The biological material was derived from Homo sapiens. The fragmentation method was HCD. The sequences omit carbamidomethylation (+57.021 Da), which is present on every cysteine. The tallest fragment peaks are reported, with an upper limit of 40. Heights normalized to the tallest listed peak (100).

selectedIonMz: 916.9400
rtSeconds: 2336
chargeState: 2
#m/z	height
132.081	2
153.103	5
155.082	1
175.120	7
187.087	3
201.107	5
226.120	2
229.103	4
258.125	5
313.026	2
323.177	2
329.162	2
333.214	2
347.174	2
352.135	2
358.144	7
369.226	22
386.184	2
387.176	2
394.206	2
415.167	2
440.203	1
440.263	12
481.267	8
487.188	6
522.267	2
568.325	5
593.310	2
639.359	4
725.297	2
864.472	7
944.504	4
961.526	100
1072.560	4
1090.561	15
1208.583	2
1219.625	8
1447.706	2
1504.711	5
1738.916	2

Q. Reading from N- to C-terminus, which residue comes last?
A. The residue is arginine (R).

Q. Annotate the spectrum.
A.
155.082	int. GP
175.120	y1
201.107	int. PM-28
226.120	int. PQ
229.103	int. PM
258.125	b2
329.162	b3
358.144	int. PME
369.226	y3
386.184	b4
415.167	int. GPME
440.263	y4
481.267	y9^2+
487.188	int. PMEE
522.267	int. PPQAQ
568.325	y5
593.310	int. PPQAQA
639.359	y6
864.472	y8
944.504	y9-17
961.526	y9
1072.560	y10-18
1090.561	y10
1447.706	y13

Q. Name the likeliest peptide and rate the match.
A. AWAGPMEEPPQAQAPPR
Estimated confidence: high, 99%

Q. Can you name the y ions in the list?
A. y1, y3, y4, y5, y6, y8, y9, y10 and y13.